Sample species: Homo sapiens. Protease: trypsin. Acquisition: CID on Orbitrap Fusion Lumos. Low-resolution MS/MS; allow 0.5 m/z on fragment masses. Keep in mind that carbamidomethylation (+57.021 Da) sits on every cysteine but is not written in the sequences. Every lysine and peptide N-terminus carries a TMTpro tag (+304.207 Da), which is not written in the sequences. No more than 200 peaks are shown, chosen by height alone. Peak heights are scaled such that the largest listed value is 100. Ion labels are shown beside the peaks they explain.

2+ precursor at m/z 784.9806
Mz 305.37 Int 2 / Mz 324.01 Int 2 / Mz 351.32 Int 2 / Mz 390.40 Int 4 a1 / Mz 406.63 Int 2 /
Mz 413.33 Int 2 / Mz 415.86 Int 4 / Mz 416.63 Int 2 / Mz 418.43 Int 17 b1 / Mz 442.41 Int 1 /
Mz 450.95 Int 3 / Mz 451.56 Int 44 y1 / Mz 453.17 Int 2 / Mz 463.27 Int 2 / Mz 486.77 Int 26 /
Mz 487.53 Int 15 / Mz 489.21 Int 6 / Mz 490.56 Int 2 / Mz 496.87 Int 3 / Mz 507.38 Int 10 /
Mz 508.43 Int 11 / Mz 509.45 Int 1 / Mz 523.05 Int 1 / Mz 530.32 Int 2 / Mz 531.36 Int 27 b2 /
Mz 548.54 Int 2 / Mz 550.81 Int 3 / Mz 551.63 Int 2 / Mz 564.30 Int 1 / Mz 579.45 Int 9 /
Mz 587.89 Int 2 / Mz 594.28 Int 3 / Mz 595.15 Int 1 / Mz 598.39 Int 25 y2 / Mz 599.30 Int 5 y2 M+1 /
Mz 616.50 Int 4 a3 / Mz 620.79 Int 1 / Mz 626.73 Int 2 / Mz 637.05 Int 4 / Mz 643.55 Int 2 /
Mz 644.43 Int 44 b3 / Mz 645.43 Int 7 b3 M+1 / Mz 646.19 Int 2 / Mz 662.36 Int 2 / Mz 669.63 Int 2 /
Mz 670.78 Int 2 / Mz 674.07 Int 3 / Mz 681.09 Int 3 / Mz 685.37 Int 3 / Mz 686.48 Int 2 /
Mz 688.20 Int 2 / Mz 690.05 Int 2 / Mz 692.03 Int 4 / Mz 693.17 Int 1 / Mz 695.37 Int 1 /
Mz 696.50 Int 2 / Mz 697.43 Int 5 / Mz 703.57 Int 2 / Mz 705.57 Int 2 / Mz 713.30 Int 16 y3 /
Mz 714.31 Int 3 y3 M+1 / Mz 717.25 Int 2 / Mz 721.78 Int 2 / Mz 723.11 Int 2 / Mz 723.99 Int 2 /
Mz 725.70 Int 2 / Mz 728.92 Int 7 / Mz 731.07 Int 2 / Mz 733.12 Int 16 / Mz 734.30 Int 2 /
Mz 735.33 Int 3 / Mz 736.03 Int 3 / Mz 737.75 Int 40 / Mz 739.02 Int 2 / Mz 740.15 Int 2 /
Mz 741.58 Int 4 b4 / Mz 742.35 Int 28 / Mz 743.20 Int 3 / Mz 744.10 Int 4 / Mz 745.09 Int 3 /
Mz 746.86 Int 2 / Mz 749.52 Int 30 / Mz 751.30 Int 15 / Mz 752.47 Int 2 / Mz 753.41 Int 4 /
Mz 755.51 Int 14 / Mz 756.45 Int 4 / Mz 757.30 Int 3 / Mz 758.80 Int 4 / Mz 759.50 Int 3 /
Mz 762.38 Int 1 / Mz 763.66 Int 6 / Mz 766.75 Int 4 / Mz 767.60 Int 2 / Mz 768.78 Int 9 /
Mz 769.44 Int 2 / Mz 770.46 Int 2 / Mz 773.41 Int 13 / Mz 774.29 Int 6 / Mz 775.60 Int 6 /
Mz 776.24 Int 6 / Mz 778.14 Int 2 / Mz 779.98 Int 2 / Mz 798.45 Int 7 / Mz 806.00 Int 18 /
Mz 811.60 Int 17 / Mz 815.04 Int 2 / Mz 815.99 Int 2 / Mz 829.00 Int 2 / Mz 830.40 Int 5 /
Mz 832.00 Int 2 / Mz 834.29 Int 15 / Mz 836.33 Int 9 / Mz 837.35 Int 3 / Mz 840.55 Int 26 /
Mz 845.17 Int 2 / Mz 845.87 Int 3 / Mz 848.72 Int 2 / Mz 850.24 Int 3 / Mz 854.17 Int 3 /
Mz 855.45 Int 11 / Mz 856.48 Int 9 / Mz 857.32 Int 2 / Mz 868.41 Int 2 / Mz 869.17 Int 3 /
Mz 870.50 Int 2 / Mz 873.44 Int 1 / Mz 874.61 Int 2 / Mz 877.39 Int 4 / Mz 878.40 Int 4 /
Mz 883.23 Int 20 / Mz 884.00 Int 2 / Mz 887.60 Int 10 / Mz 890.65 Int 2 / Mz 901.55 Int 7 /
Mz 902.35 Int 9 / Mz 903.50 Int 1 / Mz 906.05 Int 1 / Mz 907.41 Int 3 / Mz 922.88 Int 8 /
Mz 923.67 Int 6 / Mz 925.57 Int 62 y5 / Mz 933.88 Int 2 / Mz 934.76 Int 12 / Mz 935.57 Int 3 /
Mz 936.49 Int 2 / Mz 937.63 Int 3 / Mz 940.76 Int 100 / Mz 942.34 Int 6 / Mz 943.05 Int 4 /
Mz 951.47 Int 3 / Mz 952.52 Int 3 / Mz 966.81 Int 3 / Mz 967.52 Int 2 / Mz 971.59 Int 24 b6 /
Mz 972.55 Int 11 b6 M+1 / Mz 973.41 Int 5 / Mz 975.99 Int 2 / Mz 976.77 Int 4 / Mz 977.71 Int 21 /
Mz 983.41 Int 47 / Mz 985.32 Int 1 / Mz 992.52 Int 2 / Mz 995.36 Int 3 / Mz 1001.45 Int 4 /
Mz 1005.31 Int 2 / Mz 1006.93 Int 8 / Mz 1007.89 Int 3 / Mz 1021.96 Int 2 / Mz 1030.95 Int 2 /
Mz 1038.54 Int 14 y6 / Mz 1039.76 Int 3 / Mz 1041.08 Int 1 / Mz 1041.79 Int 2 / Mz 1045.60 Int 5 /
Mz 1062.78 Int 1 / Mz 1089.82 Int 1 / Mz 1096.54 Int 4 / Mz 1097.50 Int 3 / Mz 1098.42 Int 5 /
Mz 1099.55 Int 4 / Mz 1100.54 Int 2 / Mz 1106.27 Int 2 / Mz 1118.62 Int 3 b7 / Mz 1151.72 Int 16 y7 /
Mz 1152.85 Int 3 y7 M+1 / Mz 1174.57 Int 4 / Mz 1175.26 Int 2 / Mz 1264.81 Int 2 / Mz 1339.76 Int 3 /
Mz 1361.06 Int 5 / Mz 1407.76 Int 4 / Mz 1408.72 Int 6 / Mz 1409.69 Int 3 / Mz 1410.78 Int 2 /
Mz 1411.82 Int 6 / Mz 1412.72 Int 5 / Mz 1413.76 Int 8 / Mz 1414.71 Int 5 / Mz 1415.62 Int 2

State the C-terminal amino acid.
Lysine (K)

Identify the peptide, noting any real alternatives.
LLIPDDFK (0.85) / LLLPDDFK (0.10)
The I/L forms fit the peaks equally well.

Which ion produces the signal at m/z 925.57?
m/z 925.57 is identified as y5, representing the last 5 residues (PDDFK), charge 1+.

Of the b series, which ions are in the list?
b1, b2, b3, b4, b6 and b7.